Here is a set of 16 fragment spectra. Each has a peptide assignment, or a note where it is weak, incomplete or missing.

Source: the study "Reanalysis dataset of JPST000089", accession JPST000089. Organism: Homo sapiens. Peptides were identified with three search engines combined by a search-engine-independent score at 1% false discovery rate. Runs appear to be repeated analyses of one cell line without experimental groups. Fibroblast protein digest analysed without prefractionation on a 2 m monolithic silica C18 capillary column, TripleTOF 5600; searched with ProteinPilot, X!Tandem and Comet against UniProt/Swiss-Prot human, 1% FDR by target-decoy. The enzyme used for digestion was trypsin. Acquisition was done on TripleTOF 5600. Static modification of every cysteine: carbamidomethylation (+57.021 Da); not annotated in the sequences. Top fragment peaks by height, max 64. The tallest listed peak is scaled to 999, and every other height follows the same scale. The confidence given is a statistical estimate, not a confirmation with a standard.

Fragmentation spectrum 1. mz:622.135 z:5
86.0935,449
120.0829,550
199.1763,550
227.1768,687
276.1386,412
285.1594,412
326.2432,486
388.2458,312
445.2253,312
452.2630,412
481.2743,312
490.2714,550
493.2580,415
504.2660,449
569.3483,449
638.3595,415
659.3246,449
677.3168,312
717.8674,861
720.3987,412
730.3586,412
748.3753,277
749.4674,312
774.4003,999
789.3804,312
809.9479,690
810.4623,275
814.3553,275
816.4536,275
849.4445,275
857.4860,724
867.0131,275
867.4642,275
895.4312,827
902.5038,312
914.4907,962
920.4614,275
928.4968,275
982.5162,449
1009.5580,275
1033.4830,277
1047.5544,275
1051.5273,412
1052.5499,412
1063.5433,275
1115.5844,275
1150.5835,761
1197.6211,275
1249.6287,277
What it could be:
1) LLVENSQQTSGFALALGNIVHGLSVCGHGK: probable, 90%
Labelled peaks:
86.0935	immonium L/I
120.0829	immonium F
199.1763	a2
227.1768	b2
276.1386	internal-GFA
285.1594	internal-LGN
326.2432	b3
569.3483	b5
638.3595	b6-H2O
717.8674	y14^2+
774.4003	y15^2+
809.9479	y16^2+
810.4623	y16^2+ M+1
857.4860	y17-H2O^2+
895.4312	b8-NH3
1033.4830	y10-H2O
1047.5544	y21^2+
1051.5273	y10
1150.5835	y11

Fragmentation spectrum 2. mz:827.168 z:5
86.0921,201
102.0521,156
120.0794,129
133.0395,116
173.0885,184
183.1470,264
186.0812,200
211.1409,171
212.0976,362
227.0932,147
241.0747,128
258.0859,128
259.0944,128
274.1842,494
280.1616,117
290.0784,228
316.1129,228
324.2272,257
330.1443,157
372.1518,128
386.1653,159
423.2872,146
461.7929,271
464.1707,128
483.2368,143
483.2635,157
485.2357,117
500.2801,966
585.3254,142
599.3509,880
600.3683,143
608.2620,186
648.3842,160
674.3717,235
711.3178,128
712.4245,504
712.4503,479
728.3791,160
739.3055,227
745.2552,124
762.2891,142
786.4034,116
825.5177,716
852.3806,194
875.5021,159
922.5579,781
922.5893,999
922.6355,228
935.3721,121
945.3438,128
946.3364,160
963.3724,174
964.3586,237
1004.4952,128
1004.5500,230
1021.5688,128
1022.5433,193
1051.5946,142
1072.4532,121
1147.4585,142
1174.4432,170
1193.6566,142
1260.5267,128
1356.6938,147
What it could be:
1) AEGQSCESNPNLGYPCNHVMLSCCEGEEPLIVPEVR: probable, 90%
Labelled peaks:
102.0521	immonium E
133.0395	immonium C(cam)
173.0885	a2
183.1470	internal-PL-CO
211.1409	internal-PL
258.0859	internal-PC
259.0944	internal-EE
274.1842	y2
290.0784	internal-CE
316.1129	internal-EGE
324.2272	internal-PLI
386.1653	b4
461.7929	y8^2+
483.2635	y4-NH3
500.2801	y4
599.3509	y5
608.2620	internal-PCNHV
712.4245	y6
739.3055	internal-PCNHVM
745.2552	b7-NH3
762.2891	b7
825.5177	y7
922.5579	y8
945.3438	b9-H2O
946.3364	b9-NH3
963.3724	b9
1051.5946	y9
1174.4432	b11

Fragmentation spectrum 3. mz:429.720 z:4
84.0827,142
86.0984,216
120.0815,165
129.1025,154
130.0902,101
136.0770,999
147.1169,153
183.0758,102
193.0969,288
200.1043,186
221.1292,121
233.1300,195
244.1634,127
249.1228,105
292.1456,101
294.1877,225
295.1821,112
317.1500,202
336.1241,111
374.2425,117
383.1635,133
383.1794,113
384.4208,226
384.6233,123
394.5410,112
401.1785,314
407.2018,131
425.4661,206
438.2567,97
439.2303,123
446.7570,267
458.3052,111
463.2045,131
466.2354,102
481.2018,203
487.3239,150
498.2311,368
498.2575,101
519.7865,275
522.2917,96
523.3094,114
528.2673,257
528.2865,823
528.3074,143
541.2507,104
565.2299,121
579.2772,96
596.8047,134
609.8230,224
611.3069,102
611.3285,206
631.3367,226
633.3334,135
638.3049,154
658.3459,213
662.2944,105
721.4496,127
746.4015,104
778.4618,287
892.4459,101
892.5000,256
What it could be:
1) AQSNPYYNGPHLNLK: secure, 99%
Labelled peaks:
84.0827	immonium K-NH3
86.0984	immonium L/I
129.1025	y1-H2O
130.0902	y1-NH3
136.0770	immonium Y
147.1169	y1
183.0758	b2-NH3
200.1043	b2
244.1634	y4^2+
292.1456	internal-GPH
374.2425	y3
383.1635	b4-H2O
401.1785	b4
425.4661	precursor-NH3^4+
439.2303	y11^3+
446.7570	y8^2+
481.2018	b5-NH3
487.3239	y4
498.2311	b5
519.7865	y9-NH3^2+
528.2865	y9^2+
609.8230	y10^2+
658.3459	y11^2+
721.4496	y6
778.4618	y7
892.5000	y8

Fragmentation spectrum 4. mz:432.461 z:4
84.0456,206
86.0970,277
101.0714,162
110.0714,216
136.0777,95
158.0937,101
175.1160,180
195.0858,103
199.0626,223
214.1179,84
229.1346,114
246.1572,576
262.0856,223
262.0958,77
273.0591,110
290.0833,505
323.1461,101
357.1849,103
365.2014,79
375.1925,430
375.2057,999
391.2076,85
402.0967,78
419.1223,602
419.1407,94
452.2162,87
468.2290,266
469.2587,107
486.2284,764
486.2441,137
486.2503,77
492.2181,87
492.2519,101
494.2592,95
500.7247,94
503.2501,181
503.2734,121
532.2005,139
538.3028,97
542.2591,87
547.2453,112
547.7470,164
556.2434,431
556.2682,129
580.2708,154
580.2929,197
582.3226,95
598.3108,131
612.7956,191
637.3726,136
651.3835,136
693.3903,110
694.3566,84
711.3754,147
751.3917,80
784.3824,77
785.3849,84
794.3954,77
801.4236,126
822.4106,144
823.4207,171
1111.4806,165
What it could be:
1) CEELSGLHGQLQEAR: secure, 99%
Labelled peaks:
84.0456	immonium E-H2O
86.0970	immonium L/I
101.0714	immonium Q
110.0714	immonium H
158.0937	y1-NH3
175.1160	y1
195.0858	internal-HG
229.1346	y2-NH3
246.1572	y2
262.0856	a2
290.0833	b2
323.1461	internal-HGQ
357.1849	y3-H2O
375.1925	y3
419.1223	b3
486.2284	y4-NH3
492.2181	b9^2+
503.2501	y4
532.2005	b4
547.2453	b10-H2O^2+
547.7470	b10-NH3^2+
556.2434	b10^2+
598.3108	y11^2+
612.7956	b11^2+
784.3824	y7-NH3
801.4236	y7
1111.4806	b10

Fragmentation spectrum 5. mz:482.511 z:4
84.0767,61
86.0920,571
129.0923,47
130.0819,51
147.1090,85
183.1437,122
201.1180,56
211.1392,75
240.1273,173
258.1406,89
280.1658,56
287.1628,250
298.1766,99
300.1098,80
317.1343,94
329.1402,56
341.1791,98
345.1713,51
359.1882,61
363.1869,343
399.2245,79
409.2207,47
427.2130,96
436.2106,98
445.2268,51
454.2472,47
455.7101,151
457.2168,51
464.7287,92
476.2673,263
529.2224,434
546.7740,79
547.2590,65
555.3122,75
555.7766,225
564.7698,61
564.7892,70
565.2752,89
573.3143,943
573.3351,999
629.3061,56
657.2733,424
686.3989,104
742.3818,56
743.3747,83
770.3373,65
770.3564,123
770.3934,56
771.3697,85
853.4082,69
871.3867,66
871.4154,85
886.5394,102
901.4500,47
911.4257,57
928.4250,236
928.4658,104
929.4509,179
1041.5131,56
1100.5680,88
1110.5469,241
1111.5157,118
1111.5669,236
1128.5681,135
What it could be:
1) CRPDQLTGLSLLPLSEK: secure, 99%
Labelled peaks:
130.0819	y1-NH3
147.1090	y1
201.1180	internal-LS
211.1392	internal-LP
258.1406	y2-H2O
280.1658	internal-PLS-H2O
287.1628	y5^2+
298.1766	internal-PLS
300.1098	b2-NH3
317.1343	b2
329.1402	b5^2+
345.1713	y3-H2O
359.1882	internal-TGLS
363.1869	y3
427.2130	b7-H2O^2+
436.2106	b7^2+
455.7101	b8-H2O^2+
464.7287	b8^2+
476.2673	y4
529.2224	b4
555.3122	y5-H2O
555.7766	b10-H2O^2+
564.7698	b10^2+
573.3143	y5
657.2733	b5
686.3989	y6
770.3564	b6
771.3697	b6 M+1
853.4082	b7-H2O
871.4154	b7
886.5394	y8
911.4257	b8-NH3
928.4250	b8
1041.5131	b9
1110.5469	b10-H2O
1111.5157	b10-NH3
1111.5669	b10-H2O M+1
1128.5681	b10

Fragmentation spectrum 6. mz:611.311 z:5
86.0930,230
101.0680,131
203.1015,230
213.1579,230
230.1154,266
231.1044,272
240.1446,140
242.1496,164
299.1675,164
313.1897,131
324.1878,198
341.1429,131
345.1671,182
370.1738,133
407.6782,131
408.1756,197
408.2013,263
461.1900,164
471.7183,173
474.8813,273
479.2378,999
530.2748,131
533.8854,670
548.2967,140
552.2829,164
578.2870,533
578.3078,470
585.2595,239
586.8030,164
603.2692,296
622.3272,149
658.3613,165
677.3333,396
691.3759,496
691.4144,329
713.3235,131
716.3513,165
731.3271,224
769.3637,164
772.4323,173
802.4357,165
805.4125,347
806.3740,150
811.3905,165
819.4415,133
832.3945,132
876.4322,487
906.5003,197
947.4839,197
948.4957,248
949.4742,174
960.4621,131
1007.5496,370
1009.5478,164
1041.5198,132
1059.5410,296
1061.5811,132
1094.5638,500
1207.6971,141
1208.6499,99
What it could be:
1) TEDSGLQTQVIAAATQCALSTSQLVACTK: probable, 90%
Labelled peaks:
203.1015	a2
231.1044	b2
345.1671	internal-CAL
408.2013	y3
461.1900	internal-ATQC
479.2378	y4
578.2870	y5
585.2595	b6-H2O
603.2692	b6
691.3759	y6
713.3235	b7-H2O
731.3271	b7
802.4357	y7-NH3
819.4415	y7
832.3945	b8
906.5003	y8
960.4621	b9
1007.5496	y9
1041.5198	b10-H2O
1059.5410	b10
1094.5638	y10
1207.6971	y11

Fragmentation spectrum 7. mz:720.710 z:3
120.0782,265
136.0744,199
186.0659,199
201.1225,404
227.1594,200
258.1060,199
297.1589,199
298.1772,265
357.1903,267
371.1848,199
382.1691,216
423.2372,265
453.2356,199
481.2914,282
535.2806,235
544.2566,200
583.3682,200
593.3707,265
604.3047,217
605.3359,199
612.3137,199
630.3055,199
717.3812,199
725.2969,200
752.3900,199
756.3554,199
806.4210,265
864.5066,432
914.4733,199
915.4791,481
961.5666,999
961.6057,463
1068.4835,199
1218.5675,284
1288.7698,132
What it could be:
1) ACVAYCFITIPSLAGIFTR: probable, 90%
Labelled peaks:
120.0782	immonium F
136.0744	immonium Y
298.1772	internal-IPS
423.2372	y3
481.2914	y9^2+
593.3707	y5
725.2969	b6
864.5066	y8
915.4791	y16^2+
961.5666	y9
1068.4835	b9-H2O
1288.7698	y12

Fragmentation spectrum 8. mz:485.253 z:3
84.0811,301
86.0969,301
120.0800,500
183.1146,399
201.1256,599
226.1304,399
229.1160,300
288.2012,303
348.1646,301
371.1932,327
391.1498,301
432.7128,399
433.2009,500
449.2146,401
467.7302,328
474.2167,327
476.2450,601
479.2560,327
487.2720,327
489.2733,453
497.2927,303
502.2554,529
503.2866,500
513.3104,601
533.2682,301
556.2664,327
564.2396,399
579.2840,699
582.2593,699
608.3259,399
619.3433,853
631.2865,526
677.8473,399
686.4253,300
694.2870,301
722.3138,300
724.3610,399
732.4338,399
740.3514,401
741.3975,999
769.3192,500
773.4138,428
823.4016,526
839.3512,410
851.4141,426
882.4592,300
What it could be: unidentified

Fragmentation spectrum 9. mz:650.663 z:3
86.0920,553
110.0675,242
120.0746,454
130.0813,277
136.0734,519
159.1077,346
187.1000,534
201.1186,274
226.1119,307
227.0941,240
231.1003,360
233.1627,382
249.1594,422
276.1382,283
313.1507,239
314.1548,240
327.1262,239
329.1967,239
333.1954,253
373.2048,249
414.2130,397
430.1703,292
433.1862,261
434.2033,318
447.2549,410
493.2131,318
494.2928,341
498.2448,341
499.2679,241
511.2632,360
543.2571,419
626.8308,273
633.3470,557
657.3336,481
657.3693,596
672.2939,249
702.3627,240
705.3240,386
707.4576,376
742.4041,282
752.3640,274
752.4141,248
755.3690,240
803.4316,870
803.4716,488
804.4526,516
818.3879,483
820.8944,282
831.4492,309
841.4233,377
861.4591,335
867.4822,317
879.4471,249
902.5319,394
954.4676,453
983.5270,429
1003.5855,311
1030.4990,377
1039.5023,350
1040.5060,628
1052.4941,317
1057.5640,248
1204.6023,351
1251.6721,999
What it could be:
1) IYHEFQETVGLWTQAK: probable, 95%
Labelled peaks:
130.0813	y1-NH3
136.0734	immonium Y
201.1186	y2-NH3
249.1594	a2
414.2130	b3
430.1703	internal-YHE
447.2549	y4
543.2571	b4
633.3470	y5
672.2939	b5-H2O
752.3640	b12^2+
803.4316	y7
818.3879	b6
902.5319	y8
1003.5855	y9
1030.4990	b8-H2O
1204.6023	b10

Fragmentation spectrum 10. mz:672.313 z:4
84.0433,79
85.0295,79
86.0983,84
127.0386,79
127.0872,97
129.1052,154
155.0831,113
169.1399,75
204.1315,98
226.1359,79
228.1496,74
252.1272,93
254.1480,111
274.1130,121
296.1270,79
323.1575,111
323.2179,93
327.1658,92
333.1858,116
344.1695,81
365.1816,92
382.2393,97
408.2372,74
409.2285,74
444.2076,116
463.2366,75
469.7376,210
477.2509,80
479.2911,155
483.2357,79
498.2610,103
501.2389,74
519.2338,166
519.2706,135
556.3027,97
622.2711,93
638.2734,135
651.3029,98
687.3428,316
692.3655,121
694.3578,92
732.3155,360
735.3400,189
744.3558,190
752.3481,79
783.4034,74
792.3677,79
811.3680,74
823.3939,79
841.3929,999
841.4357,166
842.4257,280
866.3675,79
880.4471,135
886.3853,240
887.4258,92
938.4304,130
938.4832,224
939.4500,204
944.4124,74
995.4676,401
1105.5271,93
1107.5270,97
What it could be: unassigned

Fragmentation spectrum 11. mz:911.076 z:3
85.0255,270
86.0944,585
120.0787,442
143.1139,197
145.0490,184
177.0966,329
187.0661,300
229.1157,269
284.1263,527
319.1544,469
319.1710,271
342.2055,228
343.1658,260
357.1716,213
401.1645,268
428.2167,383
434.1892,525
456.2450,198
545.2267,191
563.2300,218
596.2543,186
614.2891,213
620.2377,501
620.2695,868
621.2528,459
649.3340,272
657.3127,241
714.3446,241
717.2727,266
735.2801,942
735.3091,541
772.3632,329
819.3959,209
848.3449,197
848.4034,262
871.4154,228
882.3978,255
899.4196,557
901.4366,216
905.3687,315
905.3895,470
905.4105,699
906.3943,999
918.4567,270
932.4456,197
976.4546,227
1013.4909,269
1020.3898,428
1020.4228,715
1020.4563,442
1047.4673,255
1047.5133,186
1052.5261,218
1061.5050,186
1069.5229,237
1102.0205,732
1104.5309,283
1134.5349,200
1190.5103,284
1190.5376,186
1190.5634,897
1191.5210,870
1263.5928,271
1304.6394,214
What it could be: unidentified

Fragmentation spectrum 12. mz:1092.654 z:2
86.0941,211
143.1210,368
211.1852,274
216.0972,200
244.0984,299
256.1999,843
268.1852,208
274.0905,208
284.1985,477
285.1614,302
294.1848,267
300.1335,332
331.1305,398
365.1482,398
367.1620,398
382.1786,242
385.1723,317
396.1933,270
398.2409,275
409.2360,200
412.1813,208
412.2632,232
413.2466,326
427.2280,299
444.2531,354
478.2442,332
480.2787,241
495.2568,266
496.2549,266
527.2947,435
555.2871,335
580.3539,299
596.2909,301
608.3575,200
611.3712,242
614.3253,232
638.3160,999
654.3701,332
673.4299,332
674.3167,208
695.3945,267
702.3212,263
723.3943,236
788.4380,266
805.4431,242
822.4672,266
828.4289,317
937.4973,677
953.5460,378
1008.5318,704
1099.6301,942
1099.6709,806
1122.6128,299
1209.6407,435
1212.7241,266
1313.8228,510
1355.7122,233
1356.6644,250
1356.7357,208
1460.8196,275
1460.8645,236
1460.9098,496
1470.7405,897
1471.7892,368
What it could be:
1) LNGQVLVFTLPLTDQVSVIK: probable, 85%
Labelled peaks:
86.0941	immonium L/I
285.1614	b3
396.1933	b4-NH3
495.2568	b5-NH3
608.3575	b6-NH3
673.4299	y6
788.4380	y7
1099.6301	y10
1212.7241	y11
1460.8196	y13

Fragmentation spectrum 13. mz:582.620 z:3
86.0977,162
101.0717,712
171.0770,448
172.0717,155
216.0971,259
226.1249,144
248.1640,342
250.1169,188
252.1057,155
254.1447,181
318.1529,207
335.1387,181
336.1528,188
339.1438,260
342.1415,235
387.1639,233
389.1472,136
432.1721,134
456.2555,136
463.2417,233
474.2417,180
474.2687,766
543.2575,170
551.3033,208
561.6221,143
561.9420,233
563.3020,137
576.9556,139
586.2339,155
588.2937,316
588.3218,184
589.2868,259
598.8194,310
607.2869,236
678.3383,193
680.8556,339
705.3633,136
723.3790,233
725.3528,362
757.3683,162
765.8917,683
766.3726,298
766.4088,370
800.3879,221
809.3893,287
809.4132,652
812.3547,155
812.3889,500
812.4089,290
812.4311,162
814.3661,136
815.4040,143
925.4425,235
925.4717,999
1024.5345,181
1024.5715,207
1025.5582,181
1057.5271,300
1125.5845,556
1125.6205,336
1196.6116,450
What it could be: not identified

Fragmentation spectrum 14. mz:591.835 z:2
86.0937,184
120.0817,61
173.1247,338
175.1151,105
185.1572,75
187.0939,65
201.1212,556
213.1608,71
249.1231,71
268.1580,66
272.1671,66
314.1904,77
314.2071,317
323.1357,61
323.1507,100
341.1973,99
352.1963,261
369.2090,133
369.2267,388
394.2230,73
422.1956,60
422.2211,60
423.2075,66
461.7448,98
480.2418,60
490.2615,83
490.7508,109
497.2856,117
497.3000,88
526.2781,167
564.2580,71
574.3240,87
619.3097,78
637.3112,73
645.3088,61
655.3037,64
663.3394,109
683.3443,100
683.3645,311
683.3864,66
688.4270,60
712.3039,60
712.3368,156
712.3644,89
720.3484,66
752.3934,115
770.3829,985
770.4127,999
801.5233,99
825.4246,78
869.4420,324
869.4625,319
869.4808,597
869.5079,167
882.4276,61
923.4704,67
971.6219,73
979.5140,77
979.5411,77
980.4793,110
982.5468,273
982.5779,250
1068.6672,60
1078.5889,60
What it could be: unassigned

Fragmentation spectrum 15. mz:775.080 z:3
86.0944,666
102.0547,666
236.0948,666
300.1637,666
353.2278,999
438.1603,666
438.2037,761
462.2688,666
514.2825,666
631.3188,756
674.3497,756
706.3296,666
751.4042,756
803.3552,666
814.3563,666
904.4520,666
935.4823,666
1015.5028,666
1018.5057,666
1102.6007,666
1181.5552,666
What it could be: unknown

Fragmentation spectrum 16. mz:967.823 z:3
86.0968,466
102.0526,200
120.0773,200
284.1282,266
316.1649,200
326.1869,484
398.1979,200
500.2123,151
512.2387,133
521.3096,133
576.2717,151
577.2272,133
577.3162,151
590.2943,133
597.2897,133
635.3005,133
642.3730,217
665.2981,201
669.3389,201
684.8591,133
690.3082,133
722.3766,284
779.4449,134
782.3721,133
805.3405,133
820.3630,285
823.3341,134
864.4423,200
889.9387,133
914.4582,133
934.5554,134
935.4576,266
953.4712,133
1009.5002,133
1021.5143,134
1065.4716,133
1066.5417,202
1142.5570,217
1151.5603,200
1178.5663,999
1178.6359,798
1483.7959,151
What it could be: not identified